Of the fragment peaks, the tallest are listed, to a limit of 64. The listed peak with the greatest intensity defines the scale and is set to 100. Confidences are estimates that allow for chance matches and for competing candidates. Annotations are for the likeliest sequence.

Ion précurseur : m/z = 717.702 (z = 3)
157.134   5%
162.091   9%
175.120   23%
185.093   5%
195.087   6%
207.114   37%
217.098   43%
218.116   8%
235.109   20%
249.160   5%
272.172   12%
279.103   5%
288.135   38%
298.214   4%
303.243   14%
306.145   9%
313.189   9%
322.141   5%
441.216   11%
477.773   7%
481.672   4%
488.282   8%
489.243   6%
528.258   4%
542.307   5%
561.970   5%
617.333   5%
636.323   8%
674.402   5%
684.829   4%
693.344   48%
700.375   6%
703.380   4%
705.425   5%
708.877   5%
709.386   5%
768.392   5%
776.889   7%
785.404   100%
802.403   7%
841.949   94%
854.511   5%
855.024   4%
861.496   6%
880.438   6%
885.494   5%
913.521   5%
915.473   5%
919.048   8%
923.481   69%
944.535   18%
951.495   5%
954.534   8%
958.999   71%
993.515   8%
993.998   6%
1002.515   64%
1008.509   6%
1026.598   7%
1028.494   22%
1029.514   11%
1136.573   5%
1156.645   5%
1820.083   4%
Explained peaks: 175.120 y1; 488.282 y4; 617.333 y5; 802.403 y7; 636.323 y11++; 693.344 y12++; 785.404 y13++; 841.949 y14++; 923.481 y15++; 958.999 y16++; 1002.515 y17++; 235.109 b2; 306.145 b3; 684.829 y12-NH3++; 776.889 y13-NH3++; 993.515 y17-H2O++; 993.998 y17-NH3++; 217.098 b2-H2O; 288.135 b3-H2O; 915.473 b16-H2O++; 207.114 a2; 298.214 internal-IK[Propionyl]; 322.141 internal-SAY; 542.307 internal-K[Propionyl]NSR
Likeliest peptide: FSAYIK[Propionyl]NSRPEANEALER [90%]
Mods: propionylation on K6
Formula: C94H147N27O31
Monoisotopic mass: 2150.0756 Da
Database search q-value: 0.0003
Organism: Homo sapiens
Neutral mass: 2150.084 Da
Stretches of unproven order: S8-E11, A12-N13, A15-E17

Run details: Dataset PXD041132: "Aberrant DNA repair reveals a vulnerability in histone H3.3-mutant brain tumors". Source organism: Homo sapiens. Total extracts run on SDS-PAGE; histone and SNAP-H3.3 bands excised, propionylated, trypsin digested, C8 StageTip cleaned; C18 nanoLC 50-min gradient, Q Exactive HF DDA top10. Recorded for this sample: strain: U2OS; material: cells (histone gel bands from total extract). Proteolytic enzyme: trypsin. Data were collected with HCD fragmentation on Q Exactive HF.